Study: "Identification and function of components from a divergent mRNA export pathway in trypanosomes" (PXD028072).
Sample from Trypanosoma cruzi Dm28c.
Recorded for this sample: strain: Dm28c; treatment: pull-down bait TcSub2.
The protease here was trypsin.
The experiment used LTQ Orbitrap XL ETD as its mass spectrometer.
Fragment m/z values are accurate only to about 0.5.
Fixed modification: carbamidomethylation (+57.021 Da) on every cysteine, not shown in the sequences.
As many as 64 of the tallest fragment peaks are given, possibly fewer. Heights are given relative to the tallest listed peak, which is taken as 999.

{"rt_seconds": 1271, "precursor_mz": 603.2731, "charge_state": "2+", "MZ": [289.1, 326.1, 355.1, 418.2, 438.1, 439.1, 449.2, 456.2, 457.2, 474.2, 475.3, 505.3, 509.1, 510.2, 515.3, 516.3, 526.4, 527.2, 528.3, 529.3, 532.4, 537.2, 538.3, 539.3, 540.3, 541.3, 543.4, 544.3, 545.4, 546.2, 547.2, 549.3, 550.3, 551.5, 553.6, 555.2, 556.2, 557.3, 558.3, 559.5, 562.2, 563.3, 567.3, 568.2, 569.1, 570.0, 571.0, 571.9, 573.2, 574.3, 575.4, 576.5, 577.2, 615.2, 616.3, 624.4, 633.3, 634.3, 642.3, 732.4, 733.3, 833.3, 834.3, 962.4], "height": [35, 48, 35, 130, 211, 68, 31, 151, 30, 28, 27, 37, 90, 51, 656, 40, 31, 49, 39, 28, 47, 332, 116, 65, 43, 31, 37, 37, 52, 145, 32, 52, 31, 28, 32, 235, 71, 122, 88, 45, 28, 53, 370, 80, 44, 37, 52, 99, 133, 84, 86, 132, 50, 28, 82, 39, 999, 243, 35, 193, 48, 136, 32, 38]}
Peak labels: y2 +NR at 289.1, y3 +E at 418.2, y4 +Q at 546.2, y5 +S at 633.3, y6 +V at 732.4, y7 +T at 833.3, y8 +E at 962.4, b4 at 474.2, b5 +V at 573.2, y5-18 at 615.2, y5-17 at 616.3, b3-18 at 355.1, b4-18 at 456.2, b5-18 at 555.2, b6-18 at 642.3, y4 isotope at 547.2, y5 isotope at 634.3, y6 isotope at 733.3, y7 isotope at 834.3
Call: ENETVSQENR
Estimated confidence: high, 99%
Modified residues: none
Molecular formula: C46H76N16O22
Precursor error: -0.3 ppm
Matched intensity: 42%
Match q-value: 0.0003
Protein match: Uncharacterized protein (TCDM_01305, V5BUH4)
Protein positions: 266-275